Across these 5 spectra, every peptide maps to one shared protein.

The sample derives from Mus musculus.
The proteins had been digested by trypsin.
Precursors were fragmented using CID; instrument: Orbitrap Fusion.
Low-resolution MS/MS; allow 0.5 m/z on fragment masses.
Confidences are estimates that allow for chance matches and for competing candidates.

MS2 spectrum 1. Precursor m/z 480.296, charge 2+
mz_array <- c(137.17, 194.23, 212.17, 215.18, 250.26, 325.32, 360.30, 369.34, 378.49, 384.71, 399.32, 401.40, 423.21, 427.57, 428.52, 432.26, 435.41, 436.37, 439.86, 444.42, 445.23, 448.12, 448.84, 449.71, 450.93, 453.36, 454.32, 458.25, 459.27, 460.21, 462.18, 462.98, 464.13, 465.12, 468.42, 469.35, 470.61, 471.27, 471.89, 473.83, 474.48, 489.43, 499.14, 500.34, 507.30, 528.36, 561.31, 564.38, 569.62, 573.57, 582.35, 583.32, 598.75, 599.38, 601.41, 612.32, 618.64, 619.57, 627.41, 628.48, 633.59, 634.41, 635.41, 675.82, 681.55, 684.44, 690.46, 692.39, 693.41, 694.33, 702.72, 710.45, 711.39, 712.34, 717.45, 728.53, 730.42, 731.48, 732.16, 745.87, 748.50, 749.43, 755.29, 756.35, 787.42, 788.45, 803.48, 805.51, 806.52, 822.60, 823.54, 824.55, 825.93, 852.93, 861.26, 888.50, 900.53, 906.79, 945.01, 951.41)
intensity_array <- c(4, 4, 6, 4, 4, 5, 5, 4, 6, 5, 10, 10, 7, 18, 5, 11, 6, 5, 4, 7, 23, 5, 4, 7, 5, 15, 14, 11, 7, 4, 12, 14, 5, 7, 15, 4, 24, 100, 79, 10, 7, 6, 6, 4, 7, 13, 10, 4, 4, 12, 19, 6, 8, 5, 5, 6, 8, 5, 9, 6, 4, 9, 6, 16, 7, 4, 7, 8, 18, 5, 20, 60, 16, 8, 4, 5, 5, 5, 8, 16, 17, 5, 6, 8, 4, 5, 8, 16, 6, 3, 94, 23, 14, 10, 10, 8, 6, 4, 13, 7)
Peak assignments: y2 (212.17) | y3 (325.32) | y4 (453.36) | y5 (582.35) | y6 (710.45) | y7 (823.54) | b2 (250.26) | b4 (507.30) | b6 (748.50) | b7 (805.51) | y1-H2O (137.17) | y2-H2O (194.23) | y5-H2O (564.38) | y6-H2O (692.39) | y6-NH3 (693.41) | b3-H2O (360.30) | b4-H2O (489.43) | b6-H2O (730.42) | b6-NH3 (731.48) | b7-H2O (787.42) | b7-NH3 (788.45) | precursor-H2O²⁺ (471.27) | y5+i (583.32) | y6-NH3+i (694.33) | y6+i (711.39) | b6+i (749.43) | y7+i (824.55)
Candidate peptides:
#1 K(+8.01)LQEQLGK(+8.01), very strong

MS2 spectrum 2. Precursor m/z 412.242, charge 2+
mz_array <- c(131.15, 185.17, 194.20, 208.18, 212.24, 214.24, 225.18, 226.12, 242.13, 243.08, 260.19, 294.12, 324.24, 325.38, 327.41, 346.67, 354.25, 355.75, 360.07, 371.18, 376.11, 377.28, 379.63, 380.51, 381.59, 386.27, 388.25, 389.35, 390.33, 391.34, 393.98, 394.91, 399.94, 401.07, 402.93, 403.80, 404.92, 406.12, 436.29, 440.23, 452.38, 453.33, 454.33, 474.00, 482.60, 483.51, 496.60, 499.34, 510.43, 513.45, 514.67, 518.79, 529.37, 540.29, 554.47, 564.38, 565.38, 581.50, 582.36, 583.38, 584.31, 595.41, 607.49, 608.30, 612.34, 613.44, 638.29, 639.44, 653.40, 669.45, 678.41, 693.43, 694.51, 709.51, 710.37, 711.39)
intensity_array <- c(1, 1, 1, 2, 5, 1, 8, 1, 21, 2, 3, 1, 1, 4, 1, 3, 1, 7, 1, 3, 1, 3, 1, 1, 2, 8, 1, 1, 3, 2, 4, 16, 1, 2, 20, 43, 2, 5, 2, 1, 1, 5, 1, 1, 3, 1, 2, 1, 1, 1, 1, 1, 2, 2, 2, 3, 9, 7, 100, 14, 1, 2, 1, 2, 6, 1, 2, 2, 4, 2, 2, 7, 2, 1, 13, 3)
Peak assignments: y2 (212.24) | y3 (325.38) | y4 (453.33) | y5 (582.36) | y6 (710.37) | y6²⁺ (355.75) | b2 (242.13) | b3 (371.18) | b5 (612.34) | y5-H2O (564.38) | y5-NH3 (565.38) | y6-NH3 (693.43) | b2-NH3 (225.18) | b5-NH3 (595.41) | precursor-H2O²⁺ (402.93) | y4+i (454.33) | y5+i (583.38) | b5+i (613.44) | y6-NH3+i (694.51) | y6+i (711.39)
Candidate peptides:
#1 LQEQLGK(+8.01), very strong

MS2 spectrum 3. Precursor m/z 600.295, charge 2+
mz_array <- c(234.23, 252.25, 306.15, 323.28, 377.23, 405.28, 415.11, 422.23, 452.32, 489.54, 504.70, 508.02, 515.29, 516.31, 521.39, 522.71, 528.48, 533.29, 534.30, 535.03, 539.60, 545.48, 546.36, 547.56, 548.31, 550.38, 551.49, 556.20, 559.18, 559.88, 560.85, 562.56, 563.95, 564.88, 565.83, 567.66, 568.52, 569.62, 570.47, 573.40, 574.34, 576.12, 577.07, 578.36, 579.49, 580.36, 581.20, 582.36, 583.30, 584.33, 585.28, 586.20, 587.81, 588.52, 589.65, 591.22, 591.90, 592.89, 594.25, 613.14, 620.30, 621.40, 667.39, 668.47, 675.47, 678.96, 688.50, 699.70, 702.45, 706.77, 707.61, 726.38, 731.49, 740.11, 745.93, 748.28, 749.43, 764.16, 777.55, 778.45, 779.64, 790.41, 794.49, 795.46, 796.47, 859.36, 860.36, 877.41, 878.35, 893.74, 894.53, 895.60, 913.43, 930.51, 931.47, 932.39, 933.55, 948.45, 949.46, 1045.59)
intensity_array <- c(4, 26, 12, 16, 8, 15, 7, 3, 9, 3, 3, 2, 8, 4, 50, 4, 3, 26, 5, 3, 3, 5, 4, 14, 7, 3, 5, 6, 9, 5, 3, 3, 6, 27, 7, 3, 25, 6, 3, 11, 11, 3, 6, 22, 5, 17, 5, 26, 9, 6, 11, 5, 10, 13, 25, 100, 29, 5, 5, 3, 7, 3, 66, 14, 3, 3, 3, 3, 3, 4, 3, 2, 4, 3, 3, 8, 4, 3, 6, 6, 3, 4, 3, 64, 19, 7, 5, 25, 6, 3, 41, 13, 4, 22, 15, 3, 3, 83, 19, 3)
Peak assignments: y2 (252.25) | y3 (323.28) | y4 (452.32) | y5 (580.36) | y6 (667.39) | y7 (795.46) | y8 (894.53) | y9²⁺ (521.39) | y10²⁺ (564.88) | b3 (306.15) | b4 (405.28) | b5 (533.29) | b6 (620.30) | b7 (748.28) | b8 (877.41) | b9 (948.45) | b10 (1045.59) | y2-H2O (234.23) | y7-NH3 (778.45) | b5-H2O (515.29) | b8-H2O (859.36) | b9-H2O (930.51) | a4 (377.23) | precursor-H2O²⁺ (591.22) | b5+i (534.30) | y5+i (581.20) | b6+i (621.40) | y6+i (668.47) | b7+i (749.43) | y7-NH3+i (779.64) | y7+i (796.47) | b8+i (878.35) | y8+i (895.60) | b9+i (949.46)
Candidate peptides:
#1 ASM(+15.99)VQSQEAPK(+8.01), very strong

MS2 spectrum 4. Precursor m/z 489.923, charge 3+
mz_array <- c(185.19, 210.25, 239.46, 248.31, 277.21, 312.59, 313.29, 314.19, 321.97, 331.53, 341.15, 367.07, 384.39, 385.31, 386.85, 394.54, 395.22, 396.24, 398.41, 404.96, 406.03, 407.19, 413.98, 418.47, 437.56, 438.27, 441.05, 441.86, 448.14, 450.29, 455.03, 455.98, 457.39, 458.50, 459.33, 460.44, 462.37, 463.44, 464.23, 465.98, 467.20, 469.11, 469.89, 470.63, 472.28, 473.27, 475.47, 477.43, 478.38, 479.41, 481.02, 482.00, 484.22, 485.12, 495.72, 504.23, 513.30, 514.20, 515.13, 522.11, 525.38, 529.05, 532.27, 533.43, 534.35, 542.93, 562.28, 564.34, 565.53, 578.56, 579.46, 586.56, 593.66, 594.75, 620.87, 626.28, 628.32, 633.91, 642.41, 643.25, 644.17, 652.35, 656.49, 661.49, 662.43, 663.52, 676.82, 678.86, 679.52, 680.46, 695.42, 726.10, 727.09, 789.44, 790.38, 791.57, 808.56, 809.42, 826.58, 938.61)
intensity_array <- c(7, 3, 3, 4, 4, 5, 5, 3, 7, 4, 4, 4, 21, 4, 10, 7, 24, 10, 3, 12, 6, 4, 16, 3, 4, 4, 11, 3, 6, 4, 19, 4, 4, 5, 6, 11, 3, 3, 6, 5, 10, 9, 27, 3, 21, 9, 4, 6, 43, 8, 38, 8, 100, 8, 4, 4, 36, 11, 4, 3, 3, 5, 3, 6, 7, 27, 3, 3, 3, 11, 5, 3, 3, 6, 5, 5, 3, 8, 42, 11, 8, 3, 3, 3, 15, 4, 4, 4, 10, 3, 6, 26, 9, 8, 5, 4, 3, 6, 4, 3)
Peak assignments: y1 (185.19) | y2 (313.29) | y3 (384.39) | y4 (513.30) | y5 (642.41) | y6 (789.44) | y6²⁺ (395.22) | b6 (679.52) | b7 (826.58) | b7²⁺ (413.98) | b8²⁺ (478.38) | b9²⁺ (542.93) | b10²⁺ (578.56) | b7-H2O²⁺ (404.96) | precursor-H2O³⁺ (484.22) | y3+i (385.31) | y4+i (514.20) | y5+i (643.25) | b6+i (680.46) | y6+i (790.38)
Candidate peptides:
#1 QK(+8.01)LTAEFEEAQR(+10.01), very strong

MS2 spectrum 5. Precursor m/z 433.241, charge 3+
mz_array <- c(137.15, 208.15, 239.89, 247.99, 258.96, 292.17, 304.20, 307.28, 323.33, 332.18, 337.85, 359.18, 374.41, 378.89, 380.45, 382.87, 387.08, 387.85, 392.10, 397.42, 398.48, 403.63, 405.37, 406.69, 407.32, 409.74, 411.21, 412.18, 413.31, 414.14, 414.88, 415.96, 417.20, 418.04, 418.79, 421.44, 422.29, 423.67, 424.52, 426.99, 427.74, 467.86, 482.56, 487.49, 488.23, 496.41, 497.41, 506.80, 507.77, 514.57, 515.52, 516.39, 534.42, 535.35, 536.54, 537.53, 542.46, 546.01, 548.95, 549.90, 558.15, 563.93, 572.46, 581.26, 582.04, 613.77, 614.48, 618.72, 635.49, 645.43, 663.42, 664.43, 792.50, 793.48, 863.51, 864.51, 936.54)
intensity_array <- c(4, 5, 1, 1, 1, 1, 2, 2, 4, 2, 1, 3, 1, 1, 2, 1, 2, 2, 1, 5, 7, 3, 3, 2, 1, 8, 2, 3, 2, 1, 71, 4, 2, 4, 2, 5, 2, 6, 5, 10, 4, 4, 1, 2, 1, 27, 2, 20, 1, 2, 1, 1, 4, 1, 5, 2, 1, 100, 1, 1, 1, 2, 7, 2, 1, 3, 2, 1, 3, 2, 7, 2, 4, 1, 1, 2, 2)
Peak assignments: y3 (405.37) | y4 (534.42) | y5 (663.42) | y6 (792.50) | y8²⁺ (467.86) | y9²⁺ (496.41) | y10²⁺ (546.01) | y11³⁺ (409.74) | b2 (208.15) | b3 (307.28) | b7 (635.49) | b11²⁺ (572.46) | y1-H2O (137.15) | y5-H2O (645.43) | precursor-H2O³⁺ (426.99) | y4+i (535.35) | y5+i (664.43) | y6+i (793.48)
Candidate peptides:
#1 AK(+8.01)VGAAEEELHK(+8.01), very strong

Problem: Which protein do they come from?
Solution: Ribosome-binding protein 1 (Rrbp1, Q99PL5).